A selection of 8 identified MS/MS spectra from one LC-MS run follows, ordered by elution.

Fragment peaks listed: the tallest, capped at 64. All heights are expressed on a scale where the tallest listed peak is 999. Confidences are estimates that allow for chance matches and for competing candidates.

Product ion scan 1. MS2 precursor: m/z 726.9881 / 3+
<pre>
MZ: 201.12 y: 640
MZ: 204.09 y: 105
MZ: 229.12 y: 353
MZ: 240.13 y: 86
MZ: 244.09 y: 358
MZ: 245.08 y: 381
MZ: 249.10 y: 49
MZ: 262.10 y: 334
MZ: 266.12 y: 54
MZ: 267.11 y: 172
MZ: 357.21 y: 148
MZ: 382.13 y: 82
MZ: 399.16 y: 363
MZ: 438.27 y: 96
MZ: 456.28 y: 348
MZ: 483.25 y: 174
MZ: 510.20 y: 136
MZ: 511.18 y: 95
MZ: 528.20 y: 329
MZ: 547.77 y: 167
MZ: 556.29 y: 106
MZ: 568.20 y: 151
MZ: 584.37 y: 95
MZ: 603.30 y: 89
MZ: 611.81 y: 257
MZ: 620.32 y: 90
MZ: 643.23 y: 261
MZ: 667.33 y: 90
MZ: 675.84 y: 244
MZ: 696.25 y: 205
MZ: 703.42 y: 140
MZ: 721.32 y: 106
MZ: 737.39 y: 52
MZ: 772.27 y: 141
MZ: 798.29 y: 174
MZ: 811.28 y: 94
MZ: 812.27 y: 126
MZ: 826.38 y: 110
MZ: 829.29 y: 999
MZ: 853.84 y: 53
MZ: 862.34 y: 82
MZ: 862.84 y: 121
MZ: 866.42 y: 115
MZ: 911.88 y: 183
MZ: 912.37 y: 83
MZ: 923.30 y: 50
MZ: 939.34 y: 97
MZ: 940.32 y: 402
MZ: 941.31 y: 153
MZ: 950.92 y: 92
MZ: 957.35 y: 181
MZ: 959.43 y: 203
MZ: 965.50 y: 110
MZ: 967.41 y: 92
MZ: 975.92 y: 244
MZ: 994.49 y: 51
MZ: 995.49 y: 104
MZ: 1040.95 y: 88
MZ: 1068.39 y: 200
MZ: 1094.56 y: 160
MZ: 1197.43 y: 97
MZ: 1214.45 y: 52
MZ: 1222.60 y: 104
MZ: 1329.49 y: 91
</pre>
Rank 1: VEKVKHEDQ[Deamidated]QQGEDEHQD [confident, 98%]
Peak assignments: 829.29: y7+; 201.12: a2+; 940.32: y8-NH3+; 245.08: y2-NH3+; 399.16: y3+; 244.09: y2-H2O+; 229.12: b2+; 456.28: b4+; 262.10: y2+; 528.20: y4+; 643.23: y5+; 611.81: b10++; 675.84: b11++; 975.92: y16++; 959.43: b16++; 1068.39: y9-NH3+; 911.88: y15++; 957.35: y8+; 483.25: b8++; 798.29: y13++; 267.11: int. HE; 547.77: b9++; 1094.56: b9+; 357.21: b3+; 772.27: y6+; 703.42: b6-H2O+; 510.20: y4-H2O+; 812.27: y7-NH3+; 862.84: y14++ 13C; 965.50: b8+; 826.38: b14++; 721.32: parent-NH3+++; 1222.60: b10+; 1197.43: y10-NH3+; 939.34: y8-H2O+; 438.27: b4-H2O+; 511.18: y4-NH3+; 584.37: b5+; 811.28: y7-H2O+; 967.41: y16-NH3++; 950.92: b16-NH3++; 1329.49: y11+; 667.33: b11-NH3++; 382.13: y3-NH3+; 862.34: y14++; 266.12: int. HQ; 853.84: y14-NH3++; 1214.45: y10+; 249.10: int. HE-H2O

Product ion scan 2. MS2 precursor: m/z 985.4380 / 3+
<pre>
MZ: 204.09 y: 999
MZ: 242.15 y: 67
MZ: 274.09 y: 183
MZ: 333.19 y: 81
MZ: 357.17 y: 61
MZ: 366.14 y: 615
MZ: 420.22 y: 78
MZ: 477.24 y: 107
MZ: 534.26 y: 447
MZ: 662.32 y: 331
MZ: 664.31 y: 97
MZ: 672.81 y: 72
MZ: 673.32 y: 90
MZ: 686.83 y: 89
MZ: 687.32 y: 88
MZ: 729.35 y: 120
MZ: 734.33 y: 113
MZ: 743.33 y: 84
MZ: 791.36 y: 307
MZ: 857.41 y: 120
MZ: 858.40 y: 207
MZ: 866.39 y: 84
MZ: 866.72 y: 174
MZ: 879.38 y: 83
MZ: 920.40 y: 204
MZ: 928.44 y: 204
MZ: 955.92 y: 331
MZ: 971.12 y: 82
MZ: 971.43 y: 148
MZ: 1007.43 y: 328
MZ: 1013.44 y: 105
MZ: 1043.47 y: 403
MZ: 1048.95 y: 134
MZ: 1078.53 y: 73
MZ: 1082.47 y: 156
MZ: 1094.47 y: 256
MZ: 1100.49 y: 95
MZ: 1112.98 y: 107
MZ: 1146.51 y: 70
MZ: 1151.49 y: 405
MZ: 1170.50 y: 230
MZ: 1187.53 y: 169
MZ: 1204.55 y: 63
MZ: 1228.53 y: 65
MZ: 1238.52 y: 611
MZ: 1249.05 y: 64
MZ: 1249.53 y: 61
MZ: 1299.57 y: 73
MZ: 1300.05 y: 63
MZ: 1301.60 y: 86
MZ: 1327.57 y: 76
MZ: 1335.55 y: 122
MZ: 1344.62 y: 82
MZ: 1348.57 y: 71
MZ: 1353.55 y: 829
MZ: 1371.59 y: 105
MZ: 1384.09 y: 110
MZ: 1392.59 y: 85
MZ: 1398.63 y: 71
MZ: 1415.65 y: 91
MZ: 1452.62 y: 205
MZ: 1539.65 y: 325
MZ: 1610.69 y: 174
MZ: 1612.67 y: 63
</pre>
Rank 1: AVADTRDQADGSRASVDSGSSEEQGGSSRA via the M+1 peak [fairly confident, 85%]; or AVADTRDQADGSR[Deamidated]ASVDSGSSEEQGGSSRA [doubtful, 5%]
Peak assignments for the leading candidate: 1353.55: y14+; 1238.52: y13+; 534.26: y6+; 1151.49: y12+; 1043.47: b10+; 662.32: y7+; 955.92: y20++; 1007.43: y10+; 1539.65: y16+; 791.36: y8+; 1094.47: y11+; 1170.50: y24++; 858.40: b17++; 1452.62: y15+; 920.40: y9+; 928.44: b9+; 1610.69: y17+; 1187.53: b12+; 1048.95: y22++; 1335.55: y14-H2O+; 857.41: b8+; 729.35: b7+; 477.24: y5+; 1112.98: y23++; 1013.44: y21++; 1100.49: b11+; 333.19: y3+; 420.22: y4+; 1146.51: b23++; 242.15: b3+; 357.17: b4+

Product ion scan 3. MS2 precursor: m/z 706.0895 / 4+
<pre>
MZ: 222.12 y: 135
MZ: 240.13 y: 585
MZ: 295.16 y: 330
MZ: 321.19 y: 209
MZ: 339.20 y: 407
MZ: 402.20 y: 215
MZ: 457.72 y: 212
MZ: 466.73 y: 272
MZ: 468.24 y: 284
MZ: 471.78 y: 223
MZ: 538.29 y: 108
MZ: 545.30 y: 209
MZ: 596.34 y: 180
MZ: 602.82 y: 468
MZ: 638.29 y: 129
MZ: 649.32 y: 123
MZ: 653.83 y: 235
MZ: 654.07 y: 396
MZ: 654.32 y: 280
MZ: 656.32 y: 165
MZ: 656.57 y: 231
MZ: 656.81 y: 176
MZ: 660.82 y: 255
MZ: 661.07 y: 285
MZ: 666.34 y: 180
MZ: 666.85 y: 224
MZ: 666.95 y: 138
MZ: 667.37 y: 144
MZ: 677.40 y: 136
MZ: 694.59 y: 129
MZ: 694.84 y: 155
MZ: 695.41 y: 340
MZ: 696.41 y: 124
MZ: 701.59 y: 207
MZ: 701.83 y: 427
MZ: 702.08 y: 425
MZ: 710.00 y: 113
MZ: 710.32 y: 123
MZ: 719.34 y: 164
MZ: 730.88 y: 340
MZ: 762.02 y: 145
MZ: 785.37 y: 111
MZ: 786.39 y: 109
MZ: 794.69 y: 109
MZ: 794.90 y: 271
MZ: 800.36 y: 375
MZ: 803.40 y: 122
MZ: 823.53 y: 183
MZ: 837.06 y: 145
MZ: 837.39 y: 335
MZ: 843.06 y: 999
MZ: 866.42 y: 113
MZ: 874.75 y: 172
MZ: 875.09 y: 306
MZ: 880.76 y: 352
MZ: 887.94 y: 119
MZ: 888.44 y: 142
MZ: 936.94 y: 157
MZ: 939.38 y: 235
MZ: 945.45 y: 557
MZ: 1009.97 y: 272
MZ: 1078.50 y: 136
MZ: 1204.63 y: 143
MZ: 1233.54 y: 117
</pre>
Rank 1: [Gln->pyro-Glu]-QKVEKVKHEDQQQGEDEHQDKIY [confident, 99%]
Peak assignments: 843.06: b21+++; 240.13: b2+; 945.45: b16++; 602.82: b10++; 701.83: parent-NH3++++; 702.08: parent-NH3++++ 13C; 339.20: b3+; 800.36: b20+++; 880.76: b22+++; 730.88: b12++; 295.16: y2+; 468.24: b4+; 466.73: y7++; 1009.97: b17++; 794.90: b13++; 666.85: b11++; 471.78: b8-H2O++; 402.20: y6++; 457.72: y7-H2O++; 545.30: b9++; 321.19: b3-H2O+; 701.59: parent-H2O++++; 596.34: b5+; 666.34: y5+; 719.34: b18+++; 936.94: b16-NH3++; 762.02: b19+++; 1204.63: b10+; 888.44: b15++ 13C; 666.95: y16+++; 1078.50: b18++; 677.40: b6-H2O+; 222.12: b2-H2O+; 649.32: y5-NH3+; 803.40: y6+; 887.94: b15++; 1233.54: y10+; 785.37: y19+++; 538.29: y4+

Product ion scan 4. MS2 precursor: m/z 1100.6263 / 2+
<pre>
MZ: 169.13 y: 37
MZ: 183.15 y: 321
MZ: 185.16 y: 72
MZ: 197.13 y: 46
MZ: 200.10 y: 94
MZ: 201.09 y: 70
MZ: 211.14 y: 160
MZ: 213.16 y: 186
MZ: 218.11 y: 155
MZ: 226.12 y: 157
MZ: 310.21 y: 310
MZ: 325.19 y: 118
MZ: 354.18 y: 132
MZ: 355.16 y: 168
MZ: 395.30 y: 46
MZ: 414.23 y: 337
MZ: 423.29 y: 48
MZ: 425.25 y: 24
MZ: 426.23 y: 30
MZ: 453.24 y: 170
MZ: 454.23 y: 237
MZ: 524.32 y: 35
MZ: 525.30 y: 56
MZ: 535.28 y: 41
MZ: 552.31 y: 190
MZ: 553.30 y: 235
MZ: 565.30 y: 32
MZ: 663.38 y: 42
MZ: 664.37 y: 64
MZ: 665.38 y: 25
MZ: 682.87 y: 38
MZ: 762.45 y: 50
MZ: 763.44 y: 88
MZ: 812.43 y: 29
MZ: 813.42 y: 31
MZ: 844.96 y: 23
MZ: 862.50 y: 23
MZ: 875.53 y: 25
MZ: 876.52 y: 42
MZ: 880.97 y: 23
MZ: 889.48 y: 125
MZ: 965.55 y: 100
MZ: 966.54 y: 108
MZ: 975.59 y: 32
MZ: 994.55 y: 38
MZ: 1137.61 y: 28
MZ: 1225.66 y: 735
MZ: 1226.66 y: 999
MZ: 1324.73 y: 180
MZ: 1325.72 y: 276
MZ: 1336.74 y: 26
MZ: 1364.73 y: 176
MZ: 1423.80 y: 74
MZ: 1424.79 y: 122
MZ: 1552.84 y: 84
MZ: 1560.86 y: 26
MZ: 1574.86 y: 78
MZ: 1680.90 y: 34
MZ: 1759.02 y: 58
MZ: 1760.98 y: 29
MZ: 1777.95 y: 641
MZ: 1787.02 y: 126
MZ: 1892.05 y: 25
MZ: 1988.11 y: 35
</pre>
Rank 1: VLPIPQQ[Deamidated]VVPYPQRAVPVQA [fairly confident, 95%]
Peak assignments: 1225.66: y11+; 1777.95: y16+; 414.23: y4+; 183.15: int. LP-CO; 310.21: b3+; 1325.72: y12+ 13C; 454.23: int. PQQ[Deamidated]V; 553.30: int. PQQ[Deamidated]VV; 213.16: b2+; 1324.73: y12+; 355.16: int. PQQ[Deamidated]; 211.14: int. LP; 226.12: int. PQ; 218.11: y2+; 1787.02: b16+; 889.48: y16++; 325.19: int. PVQ; 965.55: y9+; 200.10: y2-H2O+; 1552.84: y14+; 1423.80: y13+; 185.16: a2+; 201.09: y2-NH3+; 664.37: int. PIPQQ[Deamidated]V; 1759.02: a16+; 423.29: b4+; 197.13: int. VP; 395.30: a4+; 876.52: b8+; 994.55: y18++; 169.13: int. VP-CO; 1680.90: y15+; 565.30: int. PIPQQ[Deamidated]; 975.59: b9+; 880.97: y16-NH3++

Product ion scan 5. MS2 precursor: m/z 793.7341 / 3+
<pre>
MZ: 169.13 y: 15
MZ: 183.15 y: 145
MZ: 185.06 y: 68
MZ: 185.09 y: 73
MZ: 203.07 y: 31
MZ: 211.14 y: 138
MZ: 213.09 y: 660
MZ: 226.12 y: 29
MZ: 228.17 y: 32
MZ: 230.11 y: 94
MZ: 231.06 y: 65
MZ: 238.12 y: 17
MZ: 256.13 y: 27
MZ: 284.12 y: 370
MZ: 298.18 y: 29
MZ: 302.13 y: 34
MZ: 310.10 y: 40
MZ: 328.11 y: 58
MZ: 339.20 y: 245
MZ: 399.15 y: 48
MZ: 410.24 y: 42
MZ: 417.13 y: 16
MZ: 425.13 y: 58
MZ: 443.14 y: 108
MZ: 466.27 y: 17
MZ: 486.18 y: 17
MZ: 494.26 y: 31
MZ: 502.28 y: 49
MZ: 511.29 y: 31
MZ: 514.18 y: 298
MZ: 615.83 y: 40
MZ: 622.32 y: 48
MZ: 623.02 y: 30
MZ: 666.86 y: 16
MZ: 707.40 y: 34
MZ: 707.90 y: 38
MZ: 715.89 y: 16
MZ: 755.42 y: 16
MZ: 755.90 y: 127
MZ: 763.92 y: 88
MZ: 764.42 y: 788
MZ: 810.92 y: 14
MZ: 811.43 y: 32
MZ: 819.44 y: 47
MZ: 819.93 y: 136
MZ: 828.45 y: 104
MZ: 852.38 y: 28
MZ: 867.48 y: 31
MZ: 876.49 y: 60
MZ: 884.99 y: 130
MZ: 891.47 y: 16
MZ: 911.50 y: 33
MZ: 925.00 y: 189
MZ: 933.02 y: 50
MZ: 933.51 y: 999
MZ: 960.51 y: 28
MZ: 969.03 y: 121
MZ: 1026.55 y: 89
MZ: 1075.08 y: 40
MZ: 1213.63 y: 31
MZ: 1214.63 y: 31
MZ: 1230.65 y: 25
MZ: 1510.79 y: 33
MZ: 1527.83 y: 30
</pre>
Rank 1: DDPDAPLQPVTPLQ[Deamidated]LFEGRRN [fairly confident, 95%]; or DDPDAPLQPVTPLQLFEGRRN[Deamidated] [doubtful, 5%]
Same sequence; the site is what is uncertain.
Peak assignments for the leading candidate: 933.51: y16++; 764.42: y13++; 213.09: int. DP; 284.12: int. PDA; 514.18: b5+; 339.20: int. PLQ; 925.00: y16-NH3++; 183.15: int. PL-CO; 211.14: int. PL; 819.93: y14-NH3++; 884.99: y15++; 755.90: y13-NH3++; 969.03: y17++; 443.14: b4+; 828.45: y14++; 1026.55: y18++; 185.09: int. DP-CO; 231.06: b2+; 876.49: y15-NH3++; 425.13: b4-H2O+; 328.11: b3+; 502.28: y4+; 399.15: int. DPDA; 622.32: int. PDAPLQ; 819.44: y14-H2O++; 410.24: int. APLQ; 615.83: y10++; 310.10: b3-H2O+; 1075.08: y19++; 1510.79: y13-NH3+; 494.26: int. PDAPL; 1214.63: y10-NH3+ 13C; 203.07: a2+; 1213.63: y10-NH3+; 1527.83: y13+; 298.18: int. PVT; 226.12: int. QP; 852.38: b8+; 960.51: y17-NH3++; 1230.65: y10+; 486.18: a5+; 715.89: y12++; 755.42: y13-H2O++; 891.47: y7+

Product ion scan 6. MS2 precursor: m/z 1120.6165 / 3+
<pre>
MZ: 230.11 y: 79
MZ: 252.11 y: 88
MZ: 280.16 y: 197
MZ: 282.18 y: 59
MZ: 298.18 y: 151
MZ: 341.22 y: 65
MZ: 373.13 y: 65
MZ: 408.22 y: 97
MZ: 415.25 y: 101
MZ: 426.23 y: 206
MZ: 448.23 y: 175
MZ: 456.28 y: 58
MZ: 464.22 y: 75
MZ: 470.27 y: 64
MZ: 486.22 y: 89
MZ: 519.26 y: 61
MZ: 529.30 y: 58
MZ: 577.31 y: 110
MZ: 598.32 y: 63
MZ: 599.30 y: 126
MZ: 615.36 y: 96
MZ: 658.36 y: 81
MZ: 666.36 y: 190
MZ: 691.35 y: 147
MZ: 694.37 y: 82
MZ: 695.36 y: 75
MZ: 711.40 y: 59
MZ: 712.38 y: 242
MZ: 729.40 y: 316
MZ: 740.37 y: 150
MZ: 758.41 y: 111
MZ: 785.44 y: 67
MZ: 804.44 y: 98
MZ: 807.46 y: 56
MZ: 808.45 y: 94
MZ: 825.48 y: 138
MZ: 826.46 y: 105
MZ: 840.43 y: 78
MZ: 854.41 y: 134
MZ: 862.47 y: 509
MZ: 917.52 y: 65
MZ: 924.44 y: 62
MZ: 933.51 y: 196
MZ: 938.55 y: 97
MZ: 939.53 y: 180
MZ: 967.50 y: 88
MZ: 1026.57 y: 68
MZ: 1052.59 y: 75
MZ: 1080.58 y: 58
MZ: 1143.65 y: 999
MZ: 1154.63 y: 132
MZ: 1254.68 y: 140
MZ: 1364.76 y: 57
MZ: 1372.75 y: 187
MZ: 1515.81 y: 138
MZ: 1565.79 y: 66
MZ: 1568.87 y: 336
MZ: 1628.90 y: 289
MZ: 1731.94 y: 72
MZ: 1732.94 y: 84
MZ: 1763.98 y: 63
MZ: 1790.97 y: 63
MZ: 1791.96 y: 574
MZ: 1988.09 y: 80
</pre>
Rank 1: LLNQ[Deamidated]ELLLNPTHQIYPVTQPLAPVHNPISV [fairly confident, 90%]; or LLN[Deamidated]QELLLNPTHQIYPVTQPLAPVHNPISV [doubtful, 10%]
Same sequence; the site is what is uncertain.
Peak assignments for the leading candidate: 1143.65: y11+; 1791.96: b15+; 862.47: y8+; 1568.87: y15+; 1628.90: b14+; 712.38: b6+; 426.23: int. LNPT; 280.16: int. PVT-H2O; 933.51: y9+; 666.36: y6+; 1372.75: y13+; 448.23: int. PVHN; 298.18: int. PVT; 740.37: int. PTHQIY; 1254.68: y12-NH3+; 1515.81: b13+; 1154.63: y21++; 599.30: b5+; 758.41: b13++; 577.31: int. PTHQI; 415.25: y4+; 938.55: b8+; 615.36: int. PLAPVH; 808.45: b7-NH3+; 486.22: int. LNQ[Deamidated]E; 252.11: int. HN; 1732.94: y16+ 13C; 694.37: b12++; 658.36: int. PVHNPI; 1988.09: b17+; 230.11: int. TQ; 1052.59: b9+; 464.22: int. PTHQ; 695.36: b6-NH3+; 1731.94: y16+; 373.13: int. NQ[Deamidated]E; 341.22: b3+; 1763.98: a15+; 282.18: int. PLA; 529.30: y5+; 807.46: b7-H2O+

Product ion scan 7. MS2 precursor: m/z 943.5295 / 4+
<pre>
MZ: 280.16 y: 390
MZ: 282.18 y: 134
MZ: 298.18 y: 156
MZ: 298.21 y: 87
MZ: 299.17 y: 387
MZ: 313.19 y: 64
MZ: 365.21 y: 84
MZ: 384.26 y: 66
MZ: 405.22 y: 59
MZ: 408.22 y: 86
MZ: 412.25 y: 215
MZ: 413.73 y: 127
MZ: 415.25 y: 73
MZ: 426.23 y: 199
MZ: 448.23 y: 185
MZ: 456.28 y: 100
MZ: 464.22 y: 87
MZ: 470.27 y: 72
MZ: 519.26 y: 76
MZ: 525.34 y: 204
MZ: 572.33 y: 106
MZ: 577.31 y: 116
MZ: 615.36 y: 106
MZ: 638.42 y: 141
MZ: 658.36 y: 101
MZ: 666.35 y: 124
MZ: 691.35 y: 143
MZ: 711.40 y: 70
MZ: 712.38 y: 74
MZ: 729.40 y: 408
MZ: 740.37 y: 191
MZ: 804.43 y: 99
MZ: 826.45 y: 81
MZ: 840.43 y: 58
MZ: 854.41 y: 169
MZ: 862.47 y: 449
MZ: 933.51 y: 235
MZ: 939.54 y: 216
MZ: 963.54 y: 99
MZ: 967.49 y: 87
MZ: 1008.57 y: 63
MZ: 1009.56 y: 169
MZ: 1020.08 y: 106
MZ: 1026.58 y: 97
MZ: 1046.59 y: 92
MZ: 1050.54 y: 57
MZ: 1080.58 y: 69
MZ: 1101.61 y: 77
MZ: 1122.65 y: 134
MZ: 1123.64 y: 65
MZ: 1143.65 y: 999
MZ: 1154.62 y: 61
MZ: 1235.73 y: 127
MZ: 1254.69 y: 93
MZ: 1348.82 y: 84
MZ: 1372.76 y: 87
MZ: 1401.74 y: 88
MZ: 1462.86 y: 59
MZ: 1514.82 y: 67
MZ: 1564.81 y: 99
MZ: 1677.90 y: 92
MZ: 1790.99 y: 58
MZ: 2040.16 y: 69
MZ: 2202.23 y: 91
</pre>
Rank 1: VQALLLNQELLLNPTHQIYPVTQPLAPVHNPISV via the M+1 peak [fairly confident, 90%]
Peak assignments: 1143.65: y11+; 862.47: y8+; 280.16: int. PVT-H2O; 299.17: b3+; 933.51: y9+; 412.25: b4+; 525.34: b5+; 740.37: int. PTHQIY; 448.23: int. PVHN; 1009.56: b9+; 298.18: int. PVT; 638.42: b6+; 1122.65: b10+; 282.18: int. PLA; 1235.73: b11+; 666.35: y6+; 577.31: int. PTHQI; 615.36: int. PLAPVH; 1020.08: b18++; 572.33: y11++; 658.36: int. PVHNPI; 963.54: b17++; 1254.69: y12-NH3+; 1046.59: y10+; 2202.23: b19+; 1372.76: y13+; 298.21: int. ALL; 464.22: int. PTHQ; 1348.82: b12+; 1101.61: b19++; 415.25: y4+; 384.26: a4+; 313.19: int. QAL; 1154.62: y21++; 405.22: int. APVH; 1462.86: b13+

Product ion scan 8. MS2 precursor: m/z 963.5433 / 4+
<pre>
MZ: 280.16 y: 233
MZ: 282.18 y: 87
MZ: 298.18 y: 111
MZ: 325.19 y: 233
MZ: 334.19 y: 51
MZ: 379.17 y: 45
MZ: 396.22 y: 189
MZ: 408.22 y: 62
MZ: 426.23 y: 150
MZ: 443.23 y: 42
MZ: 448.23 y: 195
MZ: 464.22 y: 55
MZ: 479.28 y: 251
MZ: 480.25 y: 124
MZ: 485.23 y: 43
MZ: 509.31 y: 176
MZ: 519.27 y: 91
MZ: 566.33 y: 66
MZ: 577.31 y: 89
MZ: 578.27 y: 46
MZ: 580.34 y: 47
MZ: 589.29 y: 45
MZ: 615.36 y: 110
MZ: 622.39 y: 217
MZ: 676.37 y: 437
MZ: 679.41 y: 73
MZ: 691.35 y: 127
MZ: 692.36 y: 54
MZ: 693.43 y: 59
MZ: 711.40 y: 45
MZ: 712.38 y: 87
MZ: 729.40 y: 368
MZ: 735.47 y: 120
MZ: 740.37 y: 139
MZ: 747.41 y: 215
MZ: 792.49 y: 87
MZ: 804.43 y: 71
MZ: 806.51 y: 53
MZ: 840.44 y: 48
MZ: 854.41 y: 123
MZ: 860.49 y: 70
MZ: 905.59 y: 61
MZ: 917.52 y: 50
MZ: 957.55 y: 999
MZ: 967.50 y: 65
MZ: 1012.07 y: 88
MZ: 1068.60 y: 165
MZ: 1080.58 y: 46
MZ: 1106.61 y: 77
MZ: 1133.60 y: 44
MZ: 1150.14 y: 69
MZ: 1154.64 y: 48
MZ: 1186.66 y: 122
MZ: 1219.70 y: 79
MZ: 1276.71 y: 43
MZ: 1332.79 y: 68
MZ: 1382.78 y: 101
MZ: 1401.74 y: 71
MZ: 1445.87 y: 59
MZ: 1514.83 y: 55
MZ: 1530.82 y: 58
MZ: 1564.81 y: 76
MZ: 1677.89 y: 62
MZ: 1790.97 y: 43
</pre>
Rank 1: AVPVQALLLNQELLLNPTHQIYPVTQPLAPVHNPI [fairly confident, 90%]
Peak assignments: 957.55: y9+; 676.37: y6+; 479.28: y9++; 280.16: int. PVT-H2O; 325.19: y3-H2O+; 622.39: int. PVQALL; 747.41: y7+; 448.23: int. PVHN; 396.22: int. PVQA; 509.31: int. PVQAL; 426.23: int. LNPT; 740.37: int. PTHQIY; 480.25: y4+; 1186.66: y11+; 298.18: int. PVT; 615.36: int. PLAPVH; 1382.78: y13+; 577.31: int. PTHQI; 792.49: b8+; 282.18: int. PLA; 679.41: b7+; 860.49: y8+; 566.33: b6+; 464.22: int. PTHQ; 334.19: int. PVH; 1276.71: b12+; 485.23: int. LNQE

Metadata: Organism: Homo sapiens. Sample conditions: material: breast milk. The fragmentation method was HCD.